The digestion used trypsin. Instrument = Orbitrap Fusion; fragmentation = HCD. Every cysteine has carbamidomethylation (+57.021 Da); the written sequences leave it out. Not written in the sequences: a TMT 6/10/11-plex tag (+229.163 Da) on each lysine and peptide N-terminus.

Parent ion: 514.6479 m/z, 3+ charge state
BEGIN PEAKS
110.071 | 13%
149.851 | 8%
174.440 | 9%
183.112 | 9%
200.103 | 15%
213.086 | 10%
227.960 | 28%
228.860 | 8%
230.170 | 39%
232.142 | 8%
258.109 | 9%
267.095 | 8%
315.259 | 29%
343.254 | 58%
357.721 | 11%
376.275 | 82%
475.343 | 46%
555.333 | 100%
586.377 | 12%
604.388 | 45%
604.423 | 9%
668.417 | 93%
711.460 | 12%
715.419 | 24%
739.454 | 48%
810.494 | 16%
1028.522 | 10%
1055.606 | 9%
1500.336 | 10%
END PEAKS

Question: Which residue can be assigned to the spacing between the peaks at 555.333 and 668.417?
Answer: gap=113.084; residue=leucine or isoleucine (L/I); residue mass=113.084

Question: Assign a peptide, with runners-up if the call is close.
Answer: IPDLAAQEVK
How sure: 0.99

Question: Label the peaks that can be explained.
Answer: 200.10 int. AQ; 213.09 int. PD; 230.17 tag ion; 258.11 int. QE; 315.26 a(1); 343.25 b(1); 357.72 y(4)-H2O(2+); 376.28 y(1); 475.34 y(2); 555.33 b(3); 586.38 y(3)-H2O; 604.39 y(3); 668.42 b(4); 711.46 a(5); 715.42 y(4)-NH3; 739.45 b(5); 810.49 b(6)